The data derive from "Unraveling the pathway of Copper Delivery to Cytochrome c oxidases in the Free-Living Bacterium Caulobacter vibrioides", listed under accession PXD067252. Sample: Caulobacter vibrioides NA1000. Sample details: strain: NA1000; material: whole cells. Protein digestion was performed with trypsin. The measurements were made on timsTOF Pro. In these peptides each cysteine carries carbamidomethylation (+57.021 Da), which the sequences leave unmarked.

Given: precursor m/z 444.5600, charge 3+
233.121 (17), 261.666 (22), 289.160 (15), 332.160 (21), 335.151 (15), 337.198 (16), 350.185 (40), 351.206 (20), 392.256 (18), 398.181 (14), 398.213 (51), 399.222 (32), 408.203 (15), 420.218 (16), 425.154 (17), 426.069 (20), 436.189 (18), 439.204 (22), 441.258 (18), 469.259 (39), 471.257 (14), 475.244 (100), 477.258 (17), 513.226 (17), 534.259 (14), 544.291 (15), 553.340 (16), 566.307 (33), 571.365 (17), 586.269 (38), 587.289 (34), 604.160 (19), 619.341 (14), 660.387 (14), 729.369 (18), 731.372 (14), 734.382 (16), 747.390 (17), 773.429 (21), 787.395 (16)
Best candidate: FLHAPYQWGGR - 99%
Formula: C64H86N18O14; Calculated mass: 1330.6571 Da; Error: +0.8 ppm; Intensity explained: 38%; Observed mass: 1330.658 Da
Assignments: 289.160 y3, 332.160 int APY, 398.213 b3, 420.218 b7-H2O++, 441.258 a4, 469.259 b4, 475.244 y4, 566.307 b5, 586.269 y5-NH3, 729.369 b6